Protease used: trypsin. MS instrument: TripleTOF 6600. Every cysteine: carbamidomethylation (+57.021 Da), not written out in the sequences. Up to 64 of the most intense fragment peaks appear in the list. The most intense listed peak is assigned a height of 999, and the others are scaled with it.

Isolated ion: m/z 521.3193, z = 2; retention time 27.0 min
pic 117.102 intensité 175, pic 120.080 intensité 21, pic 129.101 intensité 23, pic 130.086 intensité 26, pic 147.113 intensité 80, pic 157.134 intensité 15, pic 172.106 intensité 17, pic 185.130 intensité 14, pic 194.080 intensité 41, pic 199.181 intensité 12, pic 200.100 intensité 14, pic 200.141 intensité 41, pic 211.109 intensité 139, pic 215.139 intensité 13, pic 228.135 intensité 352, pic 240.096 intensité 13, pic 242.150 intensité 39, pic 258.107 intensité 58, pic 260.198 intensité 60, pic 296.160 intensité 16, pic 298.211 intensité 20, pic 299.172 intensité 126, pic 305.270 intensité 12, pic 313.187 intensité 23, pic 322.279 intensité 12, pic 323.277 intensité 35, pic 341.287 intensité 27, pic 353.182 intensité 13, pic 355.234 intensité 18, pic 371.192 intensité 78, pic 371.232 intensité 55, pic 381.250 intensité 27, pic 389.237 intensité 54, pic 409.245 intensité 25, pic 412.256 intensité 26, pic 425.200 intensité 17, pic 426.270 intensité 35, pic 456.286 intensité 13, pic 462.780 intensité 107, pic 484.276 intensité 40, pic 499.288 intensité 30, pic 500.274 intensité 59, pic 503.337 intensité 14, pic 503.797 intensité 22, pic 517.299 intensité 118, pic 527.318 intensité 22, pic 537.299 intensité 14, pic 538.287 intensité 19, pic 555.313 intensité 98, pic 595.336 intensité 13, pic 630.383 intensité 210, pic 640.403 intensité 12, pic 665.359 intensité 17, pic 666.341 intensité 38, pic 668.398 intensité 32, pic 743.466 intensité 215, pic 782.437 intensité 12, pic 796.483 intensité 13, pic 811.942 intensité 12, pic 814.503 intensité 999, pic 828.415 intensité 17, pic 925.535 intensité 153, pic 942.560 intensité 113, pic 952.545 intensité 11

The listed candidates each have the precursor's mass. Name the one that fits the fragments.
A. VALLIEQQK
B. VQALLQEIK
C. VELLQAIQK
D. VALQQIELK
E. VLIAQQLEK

B, i.e. VQALLQEIK. Matched fragment ions of the b and y series: 2 for A, 12 for B, 2 for C, 7 for D and 4 for E.

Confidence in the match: confident
Peaks accounted for:
- 129.101: y1-H2O
- 130.086: y1-NH3
- 147.113: y1
- 157.134: AL-CO internal
- 185.130: AL internal
- 200.141: a2
- 211.109: b2-NH3
- 228.135: b2
- 240.096: QE-H2O internal
- 242.150: LQ internal
- 258.107: QE internal
- 260.198: y2
- 298.211: ALL internal
- 299.172: b3
- 313.187: QAL internal
- 353.182: LQE-H2O internal
- 355.234: LLQ internal
- 371.192: LQE internal
- 371.232: y3-H2O
- 389.237: y3
- 412.256: b4
- 426.270: QALL internal
- 462.780: y8-H2O++
- 484.276: LLQE internal
- 499.288: y4-H2O
- 500.274: y4-NH3
- 517.299: y4
- 630.383: y5
- 743.466: y6
- 782.437: b7
- 814.503: y7
- 925.535: y8-NH3
- 942.560: y8